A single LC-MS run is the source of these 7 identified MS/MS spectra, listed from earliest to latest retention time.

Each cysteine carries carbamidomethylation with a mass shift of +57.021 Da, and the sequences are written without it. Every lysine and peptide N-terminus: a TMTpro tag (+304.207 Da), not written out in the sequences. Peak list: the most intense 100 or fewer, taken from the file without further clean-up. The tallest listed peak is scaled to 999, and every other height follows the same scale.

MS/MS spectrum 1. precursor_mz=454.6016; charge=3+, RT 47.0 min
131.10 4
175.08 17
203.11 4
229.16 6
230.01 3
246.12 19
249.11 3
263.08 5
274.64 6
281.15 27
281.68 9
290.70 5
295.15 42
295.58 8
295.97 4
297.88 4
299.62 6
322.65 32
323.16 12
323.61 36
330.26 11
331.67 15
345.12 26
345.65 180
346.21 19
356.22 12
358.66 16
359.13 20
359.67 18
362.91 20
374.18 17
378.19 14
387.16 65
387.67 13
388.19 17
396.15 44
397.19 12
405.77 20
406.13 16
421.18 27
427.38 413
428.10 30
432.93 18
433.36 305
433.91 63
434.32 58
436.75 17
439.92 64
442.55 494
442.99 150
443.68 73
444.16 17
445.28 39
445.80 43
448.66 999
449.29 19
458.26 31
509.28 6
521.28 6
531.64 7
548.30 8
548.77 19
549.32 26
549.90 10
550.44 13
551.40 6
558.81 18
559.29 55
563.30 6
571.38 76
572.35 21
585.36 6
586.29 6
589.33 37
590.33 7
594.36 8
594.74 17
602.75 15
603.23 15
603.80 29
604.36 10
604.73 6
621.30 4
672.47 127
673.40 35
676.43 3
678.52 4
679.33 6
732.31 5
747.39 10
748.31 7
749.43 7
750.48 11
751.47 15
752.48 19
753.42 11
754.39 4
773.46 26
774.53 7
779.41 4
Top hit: M[Oxidation]HTTLIVAR (prob. 0.99)
Fragment assignments:
* 458.26 = y4
* 571.38 = y5
* 672.47 = y6
* 773.46 = y7
* 589.33 = b2
* 295.15 = b2^2+
* 345.65 = b3^2+
* 396.15 = b4^2+
* 448.66 = precursor-H2O^3+
* 572.35 = y5 iso1
* 590.33 = b2 iso1
* 673.40 = y6 iso1
* 774.53 = y7 iso1

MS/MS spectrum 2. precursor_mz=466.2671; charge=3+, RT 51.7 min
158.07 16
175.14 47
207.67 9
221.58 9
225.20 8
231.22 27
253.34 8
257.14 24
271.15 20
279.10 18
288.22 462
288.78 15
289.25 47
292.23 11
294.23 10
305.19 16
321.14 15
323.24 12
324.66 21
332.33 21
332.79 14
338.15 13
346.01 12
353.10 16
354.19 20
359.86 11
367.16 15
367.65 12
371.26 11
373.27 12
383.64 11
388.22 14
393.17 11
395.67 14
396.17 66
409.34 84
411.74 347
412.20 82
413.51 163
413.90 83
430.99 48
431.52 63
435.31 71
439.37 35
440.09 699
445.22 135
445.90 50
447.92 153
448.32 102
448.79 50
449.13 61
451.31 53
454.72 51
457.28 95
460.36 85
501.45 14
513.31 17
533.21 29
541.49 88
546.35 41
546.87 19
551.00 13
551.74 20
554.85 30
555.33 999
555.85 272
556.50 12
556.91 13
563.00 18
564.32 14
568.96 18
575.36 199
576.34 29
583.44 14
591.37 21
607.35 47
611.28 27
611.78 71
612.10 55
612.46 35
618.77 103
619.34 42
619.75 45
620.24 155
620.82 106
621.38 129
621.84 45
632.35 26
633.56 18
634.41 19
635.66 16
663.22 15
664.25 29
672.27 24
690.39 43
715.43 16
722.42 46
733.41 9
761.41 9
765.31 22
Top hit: RFVDGTEIR (prob. 0.99)
Fragment assignments:
* 175.14 = y1
* 288.22 = y2
* 575.36 = y5
* 411.74 = b4^2+
* 440.09 = b5^2+
* 555.33 = b7^2+
* 591.37 = b2-NH3
* 576.34 = y5 iso1

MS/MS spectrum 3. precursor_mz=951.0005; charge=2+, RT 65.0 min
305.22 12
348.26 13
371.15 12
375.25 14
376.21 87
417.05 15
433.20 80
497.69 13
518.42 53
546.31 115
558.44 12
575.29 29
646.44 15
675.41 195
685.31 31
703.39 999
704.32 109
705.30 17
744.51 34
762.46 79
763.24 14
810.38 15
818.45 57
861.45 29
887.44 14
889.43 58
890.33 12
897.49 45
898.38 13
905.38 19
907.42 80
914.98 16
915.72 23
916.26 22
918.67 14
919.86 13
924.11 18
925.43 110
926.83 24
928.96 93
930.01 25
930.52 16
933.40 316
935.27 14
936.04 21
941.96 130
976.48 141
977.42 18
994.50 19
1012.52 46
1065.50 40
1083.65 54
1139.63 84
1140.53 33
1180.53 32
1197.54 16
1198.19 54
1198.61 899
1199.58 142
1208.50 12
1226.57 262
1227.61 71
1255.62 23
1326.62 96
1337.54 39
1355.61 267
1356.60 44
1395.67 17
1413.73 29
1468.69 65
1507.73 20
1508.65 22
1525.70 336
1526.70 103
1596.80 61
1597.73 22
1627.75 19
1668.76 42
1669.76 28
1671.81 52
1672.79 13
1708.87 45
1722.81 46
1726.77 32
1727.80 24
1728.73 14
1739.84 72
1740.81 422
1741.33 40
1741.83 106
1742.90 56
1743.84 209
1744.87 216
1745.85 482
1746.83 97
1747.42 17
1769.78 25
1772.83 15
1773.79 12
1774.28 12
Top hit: AGIESYSADGASLTVR (prob. 0.99)
Fragment assignments:
* 375.25 = y3
* 575.29 = y5
* 703.39 = y7
* 818.45 = y8
* 889.43 = y9
* 976.48 = y10
* 1139.63 = y11
* 1226.57 = y12
* 1355.61 = y13
* 1468.69 = y14
* 1525.70 = y15
* 376.21 = b1
* 433.20 = b2
* 546.31 = b3
* 675.41 = b4
* 762.46 = b5
* 925.43 = b6
* 1012.52 = b7
* 1083.65 = b8
* 1198.61 = b9
* 1255.62 = b10
* 1326.62 = b11
* 1413.73 = b12
* 1627.75 = b14
* 1726.77 = b15
* 685.31 = y7-H2O
* 1337.54 = y13-H2O
* 1507.73 = y15-H2O
* 744.51 = b5-H2O
* 907.42 = b6-H2O
* 1065.50 = b8-H2O
* 1180.53 = b9-H2O
* 1395.67 = b12-H2O
* 1708.87 = b15-H2O
* 518.42 = a3
* 897.49 = a6
* 941.96 = precursor-H2O^2+
* 704.32 = y7 iso1
* 890.33 = y9 iso1
* 977.42 = y10 iso1
* 1140.53 = y11 iso1
* 1199.58 = b9 iso1
* 1356.60 = y13 iso1
* 1727.80 = b15 iso1

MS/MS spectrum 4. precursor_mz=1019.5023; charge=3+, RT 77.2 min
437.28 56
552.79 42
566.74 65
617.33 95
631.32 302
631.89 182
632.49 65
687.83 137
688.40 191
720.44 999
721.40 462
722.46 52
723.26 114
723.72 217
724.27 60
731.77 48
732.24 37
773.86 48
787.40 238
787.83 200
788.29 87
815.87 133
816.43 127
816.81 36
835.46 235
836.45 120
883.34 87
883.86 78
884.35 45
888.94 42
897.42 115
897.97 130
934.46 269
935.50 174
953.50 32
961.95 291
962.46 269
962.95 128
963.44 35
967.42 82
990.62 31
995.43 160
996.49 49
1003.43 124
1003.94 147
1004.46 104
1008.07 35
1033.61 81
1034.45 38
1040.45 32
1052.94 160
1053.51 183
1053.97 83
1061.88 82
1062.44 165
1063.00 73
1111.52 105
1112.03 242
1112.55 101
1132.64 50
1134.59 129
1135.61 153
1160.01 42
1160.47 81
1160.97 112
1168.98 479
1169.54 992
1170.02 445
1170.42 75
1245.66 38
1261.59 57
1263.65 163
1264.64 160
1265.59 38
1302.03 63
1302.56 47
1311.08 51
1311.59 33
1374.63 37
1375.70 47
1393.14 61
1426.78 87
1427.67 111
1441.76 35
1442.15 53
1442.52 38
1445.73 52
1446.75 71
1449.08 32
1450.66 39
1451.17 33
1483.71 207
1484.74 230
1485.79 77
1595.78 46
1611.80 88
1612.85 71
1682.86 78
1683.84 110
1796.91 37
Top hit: CGTGLSDHELAQGYETVVDPSVYVR (prob. 0.99)
Fragment assignments:
* 720.44 = y6
* 835.46 = y7
* 934.46 = y8
* 1033.61 = y9
* 1134.59 = y10
* 1263.65 = y11
* 1426.78 = y12
* 1483.71 = y13
* 1611.80 = y14
* 1682.86 = y15
* 995.43 = b7
* 566.74 = b8^2+
* 1261.59 = b9
* 631.32 = b9^2+
* 1374.63 = b10
* 687.83 = b10^2+
* 1445.73 = b11
* 723.26 = b11^2+
* 787.40 = b12^2+
* 815.87 = b13^2+
* 897.42 = b14^2+
* 961.95 = b15^2+
* 1062.44 = b17^2+
* 1112.03 = b18^2+
* 1169.54 = b19^2+
* 1441.76 = b24^2+
* 1245.66 = y11-H2O
* 1427.67 = b11-H2O
* 1003.43 = b16-H2O^2+
* 1052.94 = b17-H2O^2+
* 1160.01 = b19-H2O^2+
* 967.42 = a7
* 721.40 = y6 iso1
* 836.45 = y7 iso1
* 935.50 = y8 iso1
* 996.49 = b7 iso1
* 1034.45 = y9 iso1
* 1264.64 = y11 iso1
* 1484.74 = y13 iso1

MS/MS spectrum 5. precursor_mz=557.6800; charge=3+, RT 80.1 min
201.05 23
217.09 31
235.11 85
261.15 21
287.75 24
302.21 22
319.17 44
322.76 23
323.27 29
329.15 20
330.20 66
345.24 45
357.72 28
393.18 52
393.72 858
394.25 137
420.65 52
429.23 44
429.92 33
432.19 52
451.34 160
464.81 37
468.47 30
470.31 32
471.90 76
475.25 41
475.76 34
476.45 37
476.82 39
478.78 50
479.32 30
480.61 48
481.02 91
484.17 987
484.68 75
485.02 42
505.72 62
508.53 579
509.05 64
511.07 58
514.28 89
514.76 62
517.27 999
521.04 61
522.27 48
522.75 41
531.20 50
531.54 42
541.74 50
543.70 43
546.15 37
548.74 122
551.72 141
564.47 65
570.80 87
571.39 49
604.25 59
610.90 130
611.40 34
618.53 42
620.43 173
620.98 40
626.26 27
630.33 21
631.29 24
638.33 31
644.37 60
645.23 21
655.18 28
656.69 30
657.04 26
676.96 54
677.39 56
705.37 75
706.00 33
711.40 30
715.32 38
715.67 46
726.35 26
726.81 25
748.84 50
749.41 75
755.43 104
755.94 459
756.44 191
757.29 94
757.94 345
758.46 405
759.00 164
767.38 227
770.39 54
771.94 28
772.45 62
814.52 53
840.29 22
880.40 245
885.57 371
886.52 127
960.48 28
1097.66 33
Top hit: LRPDAVALVLGSR (prob. 0.99)
Fragment assignments:
* 319.17 = y3
* 432.19 = y4
* 644.37 = y6
* 814.52 = y8
* 885.57 = y9
* 1097.66 = y11
* 393.72 = b4^2+
* 570.80 = b8^2+
* 620.43 = b9^2+
* 758.46 = a4
* 514.28 = b7^2+ or y5-NH3
* 551.72 = precursor-H2O^3+
* 645.23 = y6 iso1
* 886.52 = y9 iso1

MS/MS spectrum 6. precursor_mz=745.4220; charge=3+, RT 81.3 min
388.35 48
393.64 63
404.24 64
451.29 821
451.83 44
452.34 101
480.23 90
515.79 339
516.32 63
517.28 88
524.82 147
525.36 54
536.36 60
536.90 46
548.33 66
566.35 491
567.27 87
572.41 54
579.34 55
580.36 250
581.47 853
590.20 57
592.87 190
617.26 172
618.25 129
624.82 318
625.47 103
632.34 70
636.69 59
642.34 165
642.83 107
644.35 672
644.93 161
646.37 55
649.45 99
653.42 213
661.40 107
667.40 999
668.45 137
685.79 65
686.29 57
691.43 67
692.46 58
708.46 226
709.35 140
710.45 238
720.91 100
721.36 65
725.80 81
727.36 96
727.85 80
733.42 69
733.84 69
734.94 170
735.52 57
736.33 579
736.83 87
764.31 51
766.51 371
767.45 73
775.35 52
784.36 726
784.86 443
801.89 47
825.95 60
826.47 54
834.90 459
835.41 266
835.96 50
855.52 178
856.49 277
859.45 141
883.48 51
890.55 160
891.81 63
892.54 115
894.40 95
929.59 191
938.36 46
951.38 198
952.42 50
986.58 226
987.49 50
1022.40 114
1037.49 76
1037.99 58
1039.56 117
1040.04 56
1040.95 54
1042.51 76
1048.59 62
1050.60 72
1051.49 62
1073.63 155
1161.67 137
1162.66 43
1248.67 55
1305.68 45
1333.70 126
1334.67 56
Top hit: VGSLTGASALSGYVTDK (prob. 0.99)
Fragment assignments:
* 451.29 = y1
* 566.35 = y2
* 667.40 = y3
* 766.51 = y4
* 929.59 = y5
* 986.58 = y6
* 1073.63 = y7
* 708.46 = y11^2+
* 736.83 = y12^2+
* 404.24 = b1
* 661.40 = b4
* 890.55 = b7
* 1048.59 = b9
* 524.82 = b9^2+
* 1161.67 = b10
* 581.47 = b10^2+
* 1248.67 = b11
* 624.82 = b11^2+
* 1305.68 = b12
* 653.42 = b12^2+
* 734.94 = b13^2+
* 784.36 = b14^2+
* 834.90 = b15^2+
* 892.54 = b16^2+
* 649.45 = y3-H2O
* 515.79 = b9-H2O^2+
* 644.35 = b12-H2O^2+
* 567.27 = y2 iso1
* 668.45 = y3 iso1
* 767.45 = y4 iso1
* 987.49 = y6 iso1
* 1162.66 = b10 iso1

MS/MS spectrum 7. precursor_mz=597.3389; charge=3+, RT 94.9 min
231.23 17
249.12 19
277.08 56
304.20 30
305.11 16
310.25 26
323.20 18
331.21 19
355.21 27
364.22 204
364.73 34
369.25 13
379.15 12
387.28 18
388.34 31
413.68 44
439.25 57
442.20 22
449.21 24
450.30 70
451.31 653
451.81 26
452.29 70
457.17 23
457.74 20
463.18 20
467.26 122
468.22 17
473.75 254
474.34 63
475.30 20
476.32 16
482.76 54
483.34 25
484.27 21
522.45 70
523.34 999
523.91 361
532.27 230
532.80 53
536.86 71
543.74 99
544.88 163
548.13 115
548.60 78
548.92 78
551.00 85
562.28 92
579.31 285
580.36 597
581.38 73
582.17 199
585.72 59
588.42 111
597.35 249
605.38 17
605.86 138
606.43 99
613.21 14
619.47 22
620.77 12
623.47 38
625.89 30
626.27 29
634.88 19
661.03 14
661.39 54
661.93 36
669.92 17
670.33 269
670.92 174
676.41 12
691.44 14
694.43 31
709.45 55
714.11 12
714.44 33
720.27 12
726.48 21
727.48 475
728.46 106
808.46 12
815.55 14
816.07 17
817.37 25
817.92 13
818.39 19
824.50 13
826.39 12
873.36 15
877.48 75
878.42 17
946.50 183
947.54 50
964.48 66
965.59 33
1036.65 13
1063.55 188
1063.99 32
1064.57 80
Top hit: VYFYSVFEK (prob. 0.99)
Fragment assignments:
* 451.31 = y1
* 580.36 = y2
* 727.48 = y3
* 364.22 = y3^2+
* 714.44 = b3
* 877.48 = b4
* 439.25 = b4^2+
* 964.48 = b5
* 482.76 = b5^2+
* 1063.55 = b6
* 532.27 = b6^2+
* 605.86 = b7^2+
* 670.33 = b8^2+
* 562.28 = y2-H2O
* 709.45 = y3-H2O
* 946.50 = b5-H2O
* 473.75 = b5-H2O^2+
* 523.34 = b6-H2O^2+
* 581.38 = y2 iso1
* 728.46 = y3 iso1
* 878.42 = b4 iso1
* 947.54 = b5-H2O iso1
* 965.59 = b5 iso1

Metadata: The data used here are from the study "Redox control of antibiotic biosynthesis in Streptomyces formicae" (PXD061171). Sample species: Streptomyces formicae. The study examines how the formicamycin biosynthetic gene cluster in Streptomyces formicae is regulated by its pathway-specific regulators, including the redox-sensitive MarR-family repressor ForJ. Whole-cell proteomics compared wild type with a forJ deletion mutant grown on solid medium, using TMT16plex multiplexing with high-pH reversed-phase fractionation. Experimental condition: material: whole-cell biomass; medium: SFM agar; time: 5 days growth. The enzyme used for digestion was trypsin. Spectra from Orbitrap Eclipse, fragmentation method CID. MS2 resolution: low (0.5 m/z tolerance).